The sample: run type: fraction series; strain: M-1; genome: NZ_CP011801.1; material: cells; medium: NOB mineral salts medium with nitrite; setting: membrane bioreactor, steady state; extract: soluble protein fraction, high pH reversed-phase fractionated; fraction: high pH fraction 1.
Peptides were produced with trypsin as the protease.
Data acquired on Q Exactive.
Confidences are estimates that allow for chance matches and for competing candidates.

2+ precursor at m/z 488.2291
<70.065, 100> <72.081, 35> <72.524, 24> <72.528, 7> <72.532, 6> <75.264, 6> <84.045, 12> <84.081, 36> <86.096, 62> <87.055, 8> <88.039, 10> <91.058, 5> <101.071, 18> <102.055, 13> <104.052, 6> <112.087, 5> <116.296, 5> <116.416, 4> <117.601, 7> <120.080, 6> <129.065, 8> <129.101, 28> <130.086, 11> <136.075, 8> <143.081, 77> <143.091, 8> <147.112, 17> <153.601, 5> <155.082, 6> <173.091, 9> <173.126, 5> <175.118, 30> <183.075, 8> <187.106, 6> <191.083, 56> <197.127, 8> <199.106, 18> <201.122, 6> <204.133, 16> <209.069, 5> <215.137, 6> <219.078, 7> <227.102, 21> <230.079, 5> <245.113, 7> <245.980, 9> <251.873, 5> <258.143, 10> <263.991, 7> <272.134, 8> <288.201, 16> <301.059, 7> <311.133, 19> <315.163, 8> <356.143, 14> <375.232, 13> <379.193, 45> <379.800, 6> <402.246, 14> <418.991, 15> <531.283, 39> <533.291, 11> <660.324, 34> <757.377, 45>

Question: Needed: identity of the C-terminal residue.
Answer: Residue: arginine (R).

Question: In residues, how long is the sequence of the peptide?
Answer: 8 amino acid residues.

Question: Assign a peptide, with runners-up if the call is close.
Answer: SMPEEINR
Chance of being right: 99%

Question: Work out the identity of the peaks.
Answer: 70.065 is immonium P, 86.096 is immonium L/I, 191.083 is a2, 379.193 is y6^2+, 757.377 is y6, 531.283 is y4, 660.324 is y5, 175.118 is y1, 227.102 is int PE, 199.106 is int PE-CO, 402.246 is y3, 356.143 is int PEE, 102.055 is immonium E, 84.045 is immonium E-H2O, 272.134 is y2-NH3, 87.055 is immonium N, 219.078 is b2, 104.052 is immonium M, 112.087 is immonium R-NH3

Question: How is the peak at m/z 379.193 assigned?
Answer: The annotation at m/z 379.193 is y6^2+, which stands for the last 6 residues (PEEINR), charge 2+.

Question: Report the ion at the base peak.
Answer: Ion: immonium P. m/z: 70.065. Corresponds to the immonium ion of proline.

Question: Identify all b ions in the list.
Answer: b2.